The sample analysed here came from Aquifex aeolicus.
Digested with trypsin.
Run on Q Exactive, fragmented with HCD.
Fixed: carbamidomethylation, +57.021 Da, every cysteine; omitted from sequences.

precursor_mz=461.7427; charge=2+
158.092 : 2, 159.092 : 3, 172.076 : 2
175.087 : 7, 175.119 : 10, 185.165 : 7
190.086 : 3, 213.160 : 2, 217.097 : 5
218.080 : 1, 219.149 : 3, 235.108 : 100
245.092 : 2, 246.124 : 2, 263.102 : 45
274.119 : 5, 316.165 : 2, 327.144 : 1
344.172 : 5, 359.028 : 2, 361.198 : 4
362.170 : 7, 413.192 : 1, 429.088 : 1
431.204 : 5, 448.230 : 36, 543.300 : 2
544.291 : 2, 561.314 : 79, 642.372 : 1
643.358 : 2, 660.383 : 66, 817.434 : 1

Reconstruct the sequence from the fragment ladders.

Precursor at m/z 461.7427 and 2+, hence neutral mass 921.471 Da.

Here is the y series, read from the C-terminus and starting from water plus a proton (19.018):
y1 175.119: +156.101 = R
y2 361.198: +186.079 = W
y3 448.230: +87.032 = S
y4 561.314: +113.084 = L/I
y5 660.383: +99.069 = V
The whole peptide (MH+) lies 262.10 above the last y ion, matching possibly D + F, or M + M

The b ladder begins at 1.007 (a proton) and is read from the N-terminus:
b2 263.102: +262.095 = possibly D + F, or M + M
b3 362.170: +99.068 = V

Putting the steps together: <gap 262.095>VLSWR. This is not a full sequence. Any L could be I.

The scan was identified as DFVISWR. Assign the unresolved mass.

262.095 = DF (calculated 262.095)
Total: 921.471 Da calculated, 921.471 Da from the precursor.

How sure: confident
Peak annotations: {"235.11": "a2", "561.31": "y4", "660.38": "y5", "263.10": "b2", "448.23": "y3", "175.12": "y1", "185.17": "VI-28 internal", "362.17": "b3", "344.17": "y2-17", "431.20": "y3-17", "274.12": "SW internal", "361.20": "y2", "159.09": "imm W", "544.29": "y4-17", "246.12": "SW-28 internal", "158.09": "y1-17", "543.30": "y4-18", "245.09": "b2-18", "213.16": "VI internal", "643.36": "y5-17", "642.37": "y5-18"}